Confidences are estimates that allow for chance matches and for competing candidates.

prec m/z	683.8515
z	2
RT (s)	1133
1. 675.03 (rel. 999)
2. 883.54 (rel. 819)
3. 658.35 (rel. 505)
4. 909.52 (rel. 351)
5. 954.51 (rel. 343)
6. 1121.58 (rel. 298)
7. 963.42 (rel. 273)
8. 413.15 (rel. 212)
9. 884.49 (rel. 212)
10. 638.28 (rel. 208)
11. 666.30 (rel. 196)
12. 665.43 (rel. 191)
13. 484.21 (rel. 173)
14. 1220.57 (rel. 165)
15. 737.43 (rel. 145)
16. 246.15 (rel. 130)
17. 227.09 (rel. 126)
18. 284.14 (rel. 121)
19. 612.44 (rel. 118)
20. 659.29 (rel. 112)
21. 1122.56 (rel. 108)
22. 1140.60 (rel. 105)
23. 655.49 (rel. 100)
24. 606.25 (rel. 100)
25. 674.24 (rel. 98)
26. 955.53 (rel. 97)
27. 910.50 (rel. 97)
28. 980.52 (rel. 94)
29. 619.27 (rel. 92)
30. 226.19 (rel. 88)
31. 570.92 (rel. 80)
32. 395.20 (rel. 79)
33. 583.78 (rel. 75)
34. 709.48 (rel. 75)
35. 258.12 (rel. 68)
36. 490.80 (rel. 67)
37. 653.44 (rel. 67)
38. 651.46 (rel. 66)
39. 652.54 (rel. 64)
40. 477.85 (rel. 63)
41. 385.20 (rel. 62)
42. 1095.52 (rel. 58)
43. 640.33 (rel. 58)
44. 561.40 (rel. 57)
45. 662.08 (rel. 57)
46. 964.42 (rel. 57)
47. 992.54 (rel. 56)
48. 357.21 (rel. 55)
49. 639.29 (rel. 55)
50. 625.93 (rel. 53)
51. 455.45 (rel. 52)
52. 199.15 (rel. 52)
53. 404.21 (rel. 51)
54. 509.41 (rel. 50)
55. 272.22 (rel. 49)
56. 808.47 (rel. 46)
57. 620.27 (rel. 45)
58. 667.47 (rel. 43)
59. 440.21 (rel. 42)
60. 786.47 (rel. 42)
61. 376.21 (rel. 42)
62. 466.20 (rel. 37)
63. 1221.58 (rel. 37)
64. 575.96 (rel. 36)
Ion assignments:
- 246.15: y2+ +VK
- 658.35: y6+
- 786.47: y7+ +K
- 883.54: y8+ +P
- 954.51: y9+ +A
- 477.85: y9++
- 1140.60: y11+ +GE
- 570.92: y11++
- 606.25: y12++ +A
- 227.09: b2+ +[+26.0157]-EA
- 284.14: b3+ +G
- 413.15: b4+ +E
- 484.21: b5+ +A
- 709.48: b7+ +PK
- 992.54: b10+ +PGE
- 1121.58: b11+ +E
- 1220.57: b12+ +V
- 357.21: y3-H2O+
- 640.33: y6-H2O+
- 395.20: b4-H2O+
- 466.20: b5-H2O+
- 199.15: a2+
- 385.20: a4+
- 675.03: prec-H2O++
- 659.29: y6+ 13C
- 884.49: y8+ 13C
- 955.53: y9+ 13C
- 1221.58: b12+ 13C
Potential peptides:
1. [+26.0157]-EAGEAPKPGEEVK (prob. 0.85)
Modified residues: an acetaldehyde adduct on the N-terminus
Calculated monoisotopic mass: 1365.6776 Da
Matched intensity: 61%
Cleavages seen: 10 of 12
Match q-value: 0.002
Order not shown by the fragments: P8-E10

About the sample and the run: Conditions of this sample: run type: standard; material: synthetic tryptic peptide pool. Fragmentation by CID; spectra measured on Orbitrap Fusion ETD. Fragments were measured at unit resolution, so match them within 0.5 m/z. Sample: chemically synthesised peptides.